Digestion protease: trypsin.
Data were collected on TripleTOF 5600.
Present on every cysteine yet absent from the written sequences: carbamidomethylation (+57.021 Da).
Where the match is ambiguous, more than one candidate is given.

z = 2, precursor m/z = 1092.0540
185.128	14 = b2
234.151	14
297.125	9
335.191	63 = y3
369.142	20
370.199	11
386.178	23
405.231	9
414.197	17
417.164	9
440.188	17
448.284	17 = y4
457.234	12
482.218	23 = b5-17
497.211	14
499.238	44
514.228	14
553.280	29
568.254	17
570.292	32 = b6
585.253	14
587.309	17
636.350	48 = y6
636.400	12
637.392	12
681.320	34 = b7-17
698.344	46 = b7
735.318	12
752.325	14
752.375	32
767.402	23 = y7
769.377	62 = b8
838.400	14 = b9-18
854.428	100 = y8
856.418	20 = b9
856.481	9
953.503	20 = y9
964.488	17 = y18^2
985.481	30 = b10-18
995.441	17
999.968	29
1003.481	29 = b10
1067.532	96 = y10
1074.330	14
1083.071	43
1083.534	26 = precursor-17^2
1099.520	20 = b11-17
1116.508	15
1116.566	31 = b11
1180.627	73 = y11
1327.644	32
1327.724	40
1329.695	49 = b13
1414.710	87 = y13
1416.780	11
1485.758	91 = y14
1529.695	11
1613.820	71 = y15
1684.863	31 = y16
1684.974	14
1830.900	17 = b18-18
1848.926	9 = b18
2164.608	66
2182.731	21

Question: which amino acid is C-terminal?
Lysine, written K.

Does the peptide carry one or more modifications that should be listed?
No, there is none to report.

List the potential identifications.
AIANEAQASFINVSMSTITSK
Certainty: high

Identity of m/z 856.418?
You are looking at b9 at m/z 856.418, which corresponds to the first 9 residues (AIANEAQAS), charge 1+.